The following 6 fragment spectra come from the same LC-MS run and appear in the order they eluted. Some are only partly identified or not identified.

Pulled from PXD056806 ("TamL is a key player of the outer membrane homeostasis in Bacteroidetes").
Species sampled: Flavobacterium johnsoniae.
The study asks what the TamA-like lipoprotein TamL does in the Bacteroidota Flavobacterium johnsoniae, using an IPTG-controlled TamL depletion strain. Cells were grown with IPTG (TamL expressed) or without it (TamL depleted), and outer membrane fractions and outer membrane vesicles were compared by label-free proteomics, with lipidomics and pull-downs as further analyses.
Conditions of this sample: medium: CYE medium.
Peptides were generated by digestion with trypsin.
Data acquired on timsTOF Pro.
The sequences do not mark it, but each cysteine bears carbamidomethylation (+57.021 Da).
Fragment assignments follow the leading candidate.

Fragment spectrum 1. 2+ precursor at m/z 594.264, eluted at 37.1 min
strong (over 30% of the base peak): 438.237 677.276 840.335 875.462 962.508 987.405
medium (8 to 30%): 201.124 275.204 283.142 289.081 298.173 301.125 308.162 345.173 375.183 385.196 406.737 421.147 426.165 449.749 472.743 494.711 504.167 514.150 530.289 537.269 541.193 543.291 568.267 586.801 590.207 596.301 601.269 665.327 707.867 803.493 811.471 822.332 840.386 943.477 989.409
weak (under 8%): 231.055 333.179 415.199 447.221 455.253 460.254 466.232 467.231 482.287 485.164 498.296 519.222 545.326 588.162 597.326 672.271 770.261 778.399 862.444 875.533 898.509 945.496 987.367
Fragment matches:
y3	333.179
y4	447.221
y6	677.276
y7	840.335
y8	987.405
b2	201.124
y7-H2O	822.332
FYD internal	426.165
FYDD internal	541.193
First choice: SLFYDDNDAK 0.99
Molecular formula: C52H74N12O20
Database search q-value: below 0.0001
Protein's organism: Flavobacterium johnsoniae

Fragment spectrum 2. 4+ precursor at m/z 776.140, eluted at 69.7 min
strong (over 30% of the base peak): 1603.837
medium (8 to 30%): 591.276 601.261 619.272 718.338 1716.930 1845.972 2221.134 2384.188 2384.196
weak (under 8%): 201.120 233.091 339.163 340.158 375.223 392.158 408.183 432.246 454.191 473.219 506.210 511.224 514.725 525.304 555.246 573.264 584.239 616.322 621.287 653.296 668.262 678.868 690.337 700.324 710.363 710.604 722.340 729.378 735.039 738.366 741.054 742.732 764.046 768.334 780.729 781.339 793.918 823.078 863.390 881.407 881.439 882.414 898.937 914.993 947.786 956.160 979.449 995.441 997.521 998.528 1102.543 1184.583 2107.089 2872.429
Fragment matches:
y3	375.223
y4	432.246
y14	1603.837
y15	1716.930
y16	1845.972
y18	2107.089
y19	2221.134
y19+++	741.054
y20	2384.188
b5	619.272
b6	718.338
b7	881.407
b8	995.441
y14-NH3++	793.918
y16-NH3++	914.993
y19-NH3++	1102.543
b3-H2O	339.163
b4-H2O	454.191
b5-H2O	601.261
b6-H2O	700.324
b7-H2O	863.390
a2	201.120
a5	591.276
YNN internal	392.158
PADLK internal	525.304
First choice: EVQDFVYNNFEIPADLKQNNYKGEVK 0.85
Molecular formula: C140H209N35O45
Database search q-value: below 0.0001
Protein's organism: Flavobacterium johnsoniae

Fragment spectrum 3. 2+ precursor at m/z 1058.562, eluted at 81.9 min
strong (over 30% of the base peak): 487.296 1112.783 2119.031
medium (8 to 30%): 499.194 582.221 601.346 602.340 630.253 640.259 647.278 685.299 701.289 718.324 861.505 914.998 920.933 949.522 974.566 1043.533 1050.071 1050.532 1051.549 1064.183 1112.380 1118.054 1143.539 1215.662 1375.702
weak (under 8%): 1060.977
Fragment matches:
y5	487.296
y6	601.346
y8	861.505
y9	974.566
y18++	949.522
b6	647.278
b7	718.324
b6-NH3	630.253
b7-NH3	701.289
precursor-NH3++	1050.071
First choice: AFAENNAPLDVLFLNAGIAR 0.90
Molecular formula: C96H150N26O28
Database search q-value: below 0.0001
Protein's organism: Flavobacterium johnsoniae

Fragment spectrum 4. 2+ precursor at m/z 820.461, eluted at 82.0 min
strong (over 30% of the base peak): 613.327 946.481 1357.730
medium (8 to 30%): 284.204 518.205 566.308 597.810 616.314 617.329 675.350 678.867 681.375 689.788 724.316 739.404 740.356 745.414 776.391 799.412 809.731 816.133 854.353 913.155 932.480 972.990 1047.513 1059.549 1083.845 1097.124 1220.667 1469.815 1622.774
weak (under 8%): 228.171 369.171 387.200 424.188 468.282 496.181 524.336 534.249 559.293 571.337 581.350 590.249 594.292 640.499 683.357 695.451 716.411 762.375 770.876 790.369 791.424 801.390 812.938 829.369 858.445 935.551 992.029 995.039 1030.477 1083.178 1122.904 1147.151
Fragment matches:
y7	613.327
y8	799.412
y9	946.481
y10	1059.549
y13++	678.867
y14	1469.815
b5	468.282
First choice: GIIPSLIFWGPPGTGK 0.90
Molecular formula: C80H122N18O19
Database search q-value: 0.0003

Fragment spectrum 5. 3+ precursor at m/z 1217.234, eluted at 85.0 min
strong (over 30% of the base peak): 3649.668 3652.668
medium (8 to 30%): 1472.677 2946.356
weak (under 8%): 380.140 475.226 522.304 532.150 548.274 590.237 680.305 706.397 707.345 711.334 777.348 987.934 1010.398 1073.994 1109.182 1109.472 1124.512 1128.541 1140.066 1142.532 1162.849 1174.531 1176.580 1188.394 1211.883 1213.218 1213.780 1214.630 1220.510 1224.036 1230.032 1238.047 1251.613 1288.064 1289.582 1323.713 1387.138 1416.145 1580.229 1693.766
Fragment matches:
y4	548.274
y6	777.348
y18++	1109.472
y21++	1288.064
y23++	1387.138
y25++	1472.677
b11	1176.580
b4-H2O	475.226
b5-NH3	590.237
First choice: IDTYNVNGVVTQQMIDDADDLYEFLNDHYTK 0.60

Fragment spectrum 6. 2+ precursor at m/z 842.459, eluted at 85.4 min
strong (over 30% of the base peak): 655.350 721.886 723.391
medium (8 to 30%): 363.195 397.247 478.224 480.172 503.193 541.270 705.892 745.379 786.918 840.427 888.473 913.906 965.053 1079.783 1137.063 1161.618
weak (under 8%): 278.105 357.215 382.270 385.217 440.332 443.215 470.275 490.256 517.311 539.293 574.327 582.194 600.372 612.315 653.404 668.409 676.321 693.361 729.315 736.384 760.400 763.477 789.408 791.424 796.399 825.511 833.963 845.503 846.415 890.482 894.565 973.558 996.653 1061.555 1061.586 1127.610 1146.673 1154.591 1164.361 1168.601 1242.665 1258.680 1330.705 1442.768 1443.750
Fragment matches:
y7	845.503
y8	973.558
y11	1258.680
y13	1442.768
y13++	721.886
b5	541.270
b11	1168.601
b7-H2O	693.361
First choice: IQPSDIGQMVVDLLR 0.90
Molecular formula: C73H126N20O23S
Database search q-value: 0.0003
Protein's organism: Flavobacterium johnsoniae